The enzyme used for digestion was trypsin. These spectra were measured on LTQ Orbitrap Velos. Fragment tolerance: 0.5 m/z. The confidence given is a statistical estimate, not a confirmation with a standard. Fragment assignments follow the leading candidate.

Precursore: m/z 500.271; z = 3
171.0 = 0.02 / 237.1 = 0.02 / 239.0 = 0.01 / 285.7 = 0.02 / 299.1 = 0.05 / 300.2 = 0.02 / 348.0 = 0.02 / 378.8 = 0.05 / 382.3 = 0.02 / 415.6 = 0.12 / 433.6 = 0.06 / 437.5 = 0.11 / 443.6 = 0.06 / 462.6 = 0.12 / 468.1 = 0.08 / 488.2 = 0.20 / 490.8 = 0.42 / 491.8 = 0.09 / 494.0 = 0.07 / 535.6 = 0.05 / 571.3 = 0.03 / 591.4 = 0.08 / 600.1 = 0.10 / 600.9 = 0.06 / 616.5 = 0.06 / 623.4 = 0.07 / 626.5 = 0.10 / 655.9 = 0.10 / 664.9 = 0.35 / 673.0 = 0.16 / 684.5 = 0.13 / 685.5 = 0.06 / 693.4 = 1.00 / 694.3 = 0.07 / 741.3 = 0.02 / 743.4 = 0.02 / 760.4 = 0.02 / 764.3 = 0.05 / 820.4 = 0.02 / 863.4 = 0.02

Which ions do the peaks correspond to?
626.5 is y5, 382.3 is y6 2+ +H, 820.4 is y7 +G, 600.1 is y10 2+ +ENK(+8), 664.9 is y11 2+ +E, 693.4 is y12 2+ +G, 462.6 is y12 3+, 171.0 is b2 +LG, 437.5 is b8 2+, 623.4 is b11 2+ +QML, 673.0 is b12 2+ +V, 591.4 is y10-H2O 2+, 655.9 is y11-H2O 2+, 684.5 is y12-H2O 2+

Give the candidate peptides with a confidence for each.
LGEENK(+8)GHQMLVK(+8)
Certainty: 99%